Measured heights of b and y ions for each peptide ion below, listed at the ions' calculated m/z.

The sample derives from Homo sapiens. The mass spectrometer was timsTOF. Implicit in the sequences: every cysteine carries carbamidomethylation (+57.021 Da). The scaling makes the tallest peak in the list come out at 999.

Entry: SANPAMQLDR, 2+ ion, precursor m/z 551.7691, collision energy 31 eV
> 290.146; 463 (y2)
> 370.172; 234 (b4)
> 403.230; 264 (y3)
> 531.289; 509 (y4)
> 572.250; 210 (b6)
> 662.329; 999 (y5)
> 700.308; 149 (b7)
> 733.366; 375 (y6)
> 813.392; 199 (b8)
> 830.419; 674 (y7)
> 944.462; 207 (y8)

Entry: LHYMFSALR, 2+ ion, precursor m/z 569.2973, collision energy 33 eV
> 251.150; 577 (b2)
> 359.240; 370 (y3)
> 414.214; 999 (b3)
> 446.272; 312 (y4)
> 545.254; 365 (b4)
> 593.341; 431 (y5)
> 724.381; 770 (y6)
> 887.444; 990 (y7)
> 1024.503; 185 (y8)

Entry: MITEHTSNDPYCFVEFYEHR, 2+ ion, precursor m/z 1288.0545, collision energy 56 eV
> 604.284; 380 (y4)
> 800.361; 500 (b7)
> 880.395; 462 (y6)
> 914.404; 999 (b8)
> 1029.431; 350 (b9)
> 1289.547; 276 (b11)

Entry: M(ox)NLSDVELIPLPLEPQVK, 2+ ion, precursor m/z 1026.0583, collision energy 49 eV
> 375.170; 999 (b3)
> 462.202; 890 (b4)
> 471.293; 495 (y4)
> 577.229; 672 (b5)
> 676.297; 646 (b6)
> 810.472; 243 (y7)
> 918.424; 428 (b8)
> 1020.609; 470 (y9)
> 1241.645; 76 (b11)
> 1375.820; 487 (y12)

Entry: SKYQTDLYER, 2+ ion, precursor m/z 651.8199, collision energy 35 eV
> 216.134; 999 (b2)
> 379.198; 419 (b3)
> 467.225; 428 (y3)
> 507.256; 508 (b4)
> 580.309; 687 (y4)
> 608.304; 348 (b5)
> 695.336; 865 (y5)
> 723.331; 473 (b6)
> 796.384; 687 (y6)
> 924.442; 803 (y7)
> 1087.505; 80 (y8)

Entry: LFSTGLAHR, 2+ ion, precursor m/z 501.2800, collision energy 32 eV
> 261.160; 111 (b2)
> 312.178; 179 (y2)
> 383.215; 101 (y3)
> 496.299; 138 (y4)
> 506.261; 154 (b5)
> 553.320; 558 (y5)
> 654.368; 396 (y6)
> 741.400; 999 (y7)
> 888.469; 630 (y8)

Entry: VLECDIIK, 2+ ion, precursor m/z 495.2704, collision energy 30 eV
> 260.197; 340 (y2)
> 342.202; 192 (b3)
> 373.281; 299 (y3)
> 488.308; 366 (y4)
> 502.233; 200 (b4)
> 617.260; 273 (b5)
> 648.339; 363 (y5)
> 730.344; 90 (b6)
> 777.381; 999 (y6)
> 890.465; 546 (y7)

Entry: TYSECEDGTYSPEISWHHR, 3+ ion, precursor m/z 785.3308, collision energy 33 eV
> 265.118; 372 (b2)
> 352.150; 565 (b3)
> 449.237; 351 (y3)
> 481.193; 606 (b4)
> 531.267; 448 (y8^2)
> 574.783; 999 (y9^2)
> 635.316; 586 (y4)
> 641.224; 420 (b5)
> 656.315; 324 (y10^2)
> 706.839; 379 (y11^2)
> 722.348; 193 (y5)
> 735.350; 510 (y12^2)
> 792.863; 427 (y13^2)
> 857.384; 407 (y14^2)
> 885.293; 448 (b7)
> 937.400; 193 (y15^2)
> 1001.921; 289 (y16^2)
> 1045.437; 413 (y17^2)
> 1061.528; 62 (y8)
> 1126.969; 372 (y18^2)
> 1148.560; 193 (y9)

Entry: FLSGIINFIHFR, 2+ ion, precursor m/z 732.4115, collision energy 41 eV
> 261.160; 398 (b2)
> 322.187; 617 (y2)
> 348.192; 280 (b3)
> 405.213; 489 (b4)
> 459.246; 907 (y3)
> 518.297; 377 (b5)
> 572.330; 530 (y4)
> 631.381; 387 (b6)
> 719.399; 433 (y5)
> 745.424; 321 (b7)
> 833.442; 668 (y6)
> 892.493; 647 (b8)
> 946.526; 999 (y7)
> 1059.610; 290 (y8)
> 1116.631; 235 (y9)
> 1203.663; 260 (y10)
> 1316.747; 229 (y11)

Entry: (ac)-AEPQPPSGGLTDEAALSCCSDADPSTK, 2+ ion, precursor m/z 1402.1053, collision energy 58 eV
> 432.245; 830 (y4)
> 468.209; 316 (b4)
> 547.272; 610 (y5)
> 565.262; 999 (b5)
> 618.309; 353 (y6)
> 733.336; 272 (y7)
> 749.346; 250 (b7)
> 806.368; 507 (b8)
> 820.368; 360 (y8)
> 863.389; 316 (b9)
> 976.473; 154 (b10)
> 980.399; 463 (y9)
> 1140.430; 338 (y10)
> 1227.462; 338 (y11)
> 1411.583; 345 (y13)
> 1463.665; 220 (b15)
> 1482.620; 455 (y14)
> 1576.749; 184 (b16)

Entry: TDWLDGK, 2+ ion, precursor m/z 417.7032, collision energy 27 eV
> 204.134; 487 (y2)
> 319.161; 833 (y3)
> 403.161; 506 (b3)
> 432.245; 577 (y4)
> 618.325; 749 (y5)
> 688.294; 147 (b6)
> 733.352; 999 (y6)